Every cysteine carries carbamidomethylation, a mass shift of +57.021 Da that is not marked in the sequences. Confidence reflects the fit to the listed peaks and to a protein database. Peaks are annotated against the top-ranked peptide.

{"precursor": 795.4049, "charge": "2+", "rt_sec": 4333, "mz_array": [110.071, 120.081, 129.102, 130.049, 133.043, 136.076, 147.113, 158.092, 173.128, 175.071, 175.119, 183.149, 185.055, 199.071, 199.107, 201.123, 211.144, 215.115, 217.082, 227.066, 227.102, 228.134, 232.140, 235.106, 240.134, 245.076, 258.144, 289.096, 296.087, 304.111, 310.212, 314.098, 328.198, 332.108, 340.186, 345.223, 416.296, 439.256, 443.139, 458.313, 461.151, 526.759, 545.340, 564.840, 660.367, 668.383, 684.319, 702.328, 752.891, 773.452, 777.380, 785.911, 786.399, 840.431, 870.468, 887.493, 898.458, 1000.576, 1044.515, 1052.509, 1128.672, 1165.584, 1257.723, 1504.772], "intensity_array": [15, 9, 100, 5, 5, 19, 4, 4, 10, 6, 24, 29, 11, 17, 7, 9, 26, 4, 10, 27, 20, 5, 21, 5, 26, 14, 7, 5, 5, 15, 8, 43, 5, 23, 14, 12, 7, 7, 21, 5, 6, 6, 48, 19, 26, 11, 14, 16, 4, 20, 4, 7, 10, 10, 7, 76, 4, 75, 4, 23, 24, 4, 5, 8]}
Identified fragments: y1 +R = 175.119 | y2 +G = 232.140 | y3 +I = 345.223 | y5 +SI = 545.340 | y6 +D = 660.367 | y7 +L = 773.452 | y8 +N = 887.493 | y9 +L = 1000.576 | y10 +K = 1128.672 | y10^2+ = 564.840 | y11 +E = 1257.723 | y1-17 = 158.092 | y2-17 = 215.115 | y3-17 = 328.198 | y8-17 = 870.468 | prec-18^2+ = 786.399 | int DSE-18 = 314.098 | int DSE = 332.108
Top candidate: [Carbamyl]-SDSEKLNLDSIIGR (prob. 99%)
Modified residues: carbamylation on the N-terminus
Share of listed intensity explained: 43%
Source protein: Serine/threonine-protein phosphatase PP1-alpha catalytic subunit (PPP1CA, P62136)
Taxon: Homo sapiens
Neutral mass: 1588.795 Da

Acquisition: The sample under study is from Homo sapiens. Sample conditions: clinical group: rheumatoid arthritis; material: CD8+ T cells; method: LC-MS/MS Q Exactive. Proteins were proteolysed with trypsin. Dissociation method: HCD.